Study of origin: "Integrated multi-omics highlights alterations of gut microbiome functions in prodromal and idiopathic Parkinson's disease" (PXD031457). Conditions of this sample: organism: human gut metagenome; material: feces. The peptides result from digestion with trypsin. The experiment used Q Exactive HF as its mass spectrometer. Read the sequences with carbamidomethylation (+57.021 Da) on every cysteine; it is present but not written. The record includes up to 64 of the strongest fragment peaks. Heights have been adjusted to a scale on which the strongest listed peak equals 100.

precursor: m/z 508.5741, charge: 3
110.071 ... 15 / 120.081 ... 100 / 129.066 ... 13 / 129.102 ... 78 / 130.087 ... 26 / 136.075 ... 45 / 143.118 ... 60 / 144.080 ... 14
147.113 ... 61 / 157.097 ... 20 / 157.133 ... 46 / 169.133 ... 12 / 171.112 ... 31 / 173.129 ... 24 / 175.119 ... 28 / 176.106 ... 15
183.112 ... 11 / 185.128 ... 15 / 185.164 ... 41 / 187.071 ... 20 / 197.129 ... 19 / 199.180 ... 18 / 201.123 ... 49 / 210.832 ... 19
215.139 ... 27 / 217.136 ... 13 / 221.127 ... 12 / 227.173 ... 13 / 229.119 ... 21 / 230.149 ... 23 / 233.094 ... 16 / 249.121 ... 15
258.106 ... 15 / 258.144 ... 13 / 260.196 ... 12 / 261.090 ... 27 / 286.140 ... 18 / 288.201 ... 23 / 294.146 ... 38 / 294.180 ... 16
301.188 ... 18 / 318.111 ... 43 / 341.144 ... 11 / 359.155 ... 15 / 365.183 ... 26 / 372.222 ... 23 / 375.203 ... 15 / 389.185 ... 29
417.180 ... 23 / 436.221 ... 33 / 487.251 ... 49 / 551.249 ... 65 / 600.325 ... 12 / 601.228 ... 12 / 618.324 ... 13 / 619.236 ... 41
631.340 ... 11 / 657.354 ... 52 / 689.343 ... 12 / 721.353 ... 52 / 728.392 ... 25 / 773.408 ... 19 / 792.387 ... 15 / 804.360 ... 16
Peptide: MEGVSDIAGIDAAM[Oxidation]K
Match probability: 99%
Lower-ranked matches: nothing close
Elemental formula: C62H106N16O24S2
Monoisotopic mass: 1522.7007 Da
Precursor mass error: -0.2 ppm
Backbone bonds with an ion: 11 of 14
Precursor neutral mass: 1522.700 Da
Stretches of unproven order: M1-E2, S5-D6, G9-I10
Fragment annotation:
- 129.102: y1-H2O
- 130.087: y1-NH3
- 147.113: y1
- 230.149: y2-CH4SO
- 233.094: a2
- 258.106: internal-DAA
- 261.090: b2
- 286.140: internal-EGV
- 294.146: y2
- 301.188: y3-CH4SO
- 318.111: b3
- 359.155: internal-GVSD
- 365.183: y3
- 372.222: y4-CH4SO
- 389.185: a4
- 417.180: b4
- 436.221: y4
- 487.251: y5-CH4SO
- 551.249: y5
- 600.325: y6-CH4SO
- 601.228: b6-H2O
- 619.236: b6
- 657.354: y7-CH4SO
- 721.353: y7
- 728.392: y8-CH4SO
- 792.387: y8